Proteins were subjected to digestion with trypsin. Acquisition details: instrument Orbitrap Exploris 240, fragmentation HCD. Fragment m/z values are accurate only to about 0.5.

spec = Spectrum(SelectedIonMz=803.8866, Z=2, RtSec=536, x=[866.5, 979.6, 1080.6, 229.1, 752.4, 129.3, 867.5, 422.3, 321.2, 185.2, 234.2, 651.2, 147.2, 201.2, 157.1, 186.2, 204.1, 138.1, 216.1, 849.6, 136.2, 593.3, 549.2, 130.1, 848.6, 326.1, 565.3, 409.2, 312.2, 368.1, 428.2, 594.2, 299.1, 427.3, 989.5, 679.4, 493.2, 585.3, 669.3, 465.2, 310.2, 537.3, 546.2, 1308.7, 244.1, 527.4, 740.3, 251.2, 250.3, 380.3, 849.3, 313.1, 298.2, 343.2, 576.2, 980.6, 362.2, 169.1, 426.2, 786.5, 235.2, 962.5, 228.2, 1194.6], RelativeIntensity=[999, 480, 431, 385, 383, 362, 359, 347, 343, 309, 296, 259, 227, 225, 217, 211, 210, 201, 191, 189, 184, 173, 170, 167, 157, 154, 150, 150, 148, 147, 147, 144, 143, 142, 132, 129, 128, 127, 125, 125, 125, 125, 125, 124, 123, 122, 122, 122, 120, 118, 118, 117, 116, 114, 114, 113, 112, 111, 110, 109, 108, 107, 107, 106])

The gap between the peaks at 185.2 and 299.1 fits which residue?
The gap is 113.9, which matches asparagine (N), residue mass 114.0.

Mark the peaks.
y1 147.2 | y2 234.2 | y3 321.2 | y4 422.3 | y5 537.3 | y6 651.2 | y7 752.4 | y8 866.5 | y9 979.6 | y10 1080.6 | y11 1194.6 | y12 1308.7 | b2 185.2 | b3 299.1 | b5 527.4 | y1-H2O 129.3 | y9-NH3 962.5 | a2 157.1 | y8 iso1 867.5 | y9 iso1 980.6

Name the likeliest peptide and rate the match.
LANNNTINTNDTSSK
ID confidence: near certain, 99%